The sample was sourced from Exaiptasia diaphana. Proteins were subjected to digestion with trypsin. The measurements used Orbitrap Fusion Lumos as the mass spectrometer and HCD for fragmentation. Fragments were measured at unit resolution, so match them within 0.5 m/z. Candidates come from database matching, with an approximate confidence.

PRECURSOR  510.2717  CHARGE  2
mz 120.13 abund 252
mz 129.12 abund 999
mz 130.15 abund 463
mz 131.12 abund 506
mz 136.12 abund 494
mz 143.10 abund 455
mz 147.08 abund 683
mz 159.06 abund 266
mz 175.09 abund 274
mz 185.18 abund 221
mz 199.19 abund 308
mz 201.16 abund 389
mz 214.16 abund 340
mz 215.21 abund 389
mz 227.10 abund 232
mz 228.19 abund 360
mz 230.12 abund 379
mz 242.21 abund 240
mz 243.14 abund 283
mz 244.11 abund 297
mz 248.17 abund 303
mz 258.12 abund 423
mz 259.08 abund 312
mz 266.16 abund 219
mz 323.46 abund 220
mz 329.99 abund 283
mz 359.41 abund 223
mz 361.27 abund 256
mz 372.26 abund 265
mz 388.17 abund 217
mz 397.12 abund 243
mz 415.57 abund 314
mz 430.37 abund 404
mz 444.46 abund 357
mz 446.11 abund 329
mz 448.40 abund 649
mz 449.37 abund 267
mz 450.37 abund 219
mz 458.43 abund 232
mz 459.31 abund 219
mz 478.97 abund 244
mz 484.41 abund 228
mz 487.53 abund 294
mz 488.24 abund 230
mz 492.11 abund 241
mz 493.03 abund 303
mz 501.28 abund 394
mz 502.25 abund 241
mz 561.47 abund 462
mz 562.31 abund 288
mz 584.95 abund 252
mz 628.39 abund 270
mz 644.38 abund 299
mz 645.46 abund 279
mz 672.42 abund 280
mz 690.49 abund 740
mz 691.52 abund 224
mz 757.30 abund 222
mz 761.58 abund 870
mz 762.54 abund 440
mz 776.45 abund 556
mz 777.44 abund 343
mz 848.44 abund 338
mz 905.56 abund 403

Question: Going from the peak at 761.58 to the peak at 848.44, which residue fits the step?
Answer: For a gap of 86.86, the match is serine (S), with residue mass 87.03.

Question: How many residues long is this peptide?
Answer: 11 residues in total.

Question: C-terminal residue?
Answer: K = lysine.

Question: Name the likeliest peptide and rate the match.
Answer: GGGSAEISLTK (high, 99%)

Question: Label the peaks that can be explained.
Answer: 129.12 is y1-H2O; 147.08 is y1; 248.17 is y2; 361.27 is y3; 448.40 is y4; 449.37 is y4 13C; 501.28 is prec-H2O++; 561.47 is y5; 672.42 is y6-H2O; 690.49 is y6; 691.52 is y6 13C; 761.58 is y7; 762.54 is y7 13C; 848.44 is y8; 905.56 is y9

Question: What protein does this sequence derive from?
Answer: Pyruvate kinase (A0A913XAE5), residues 124 to 134.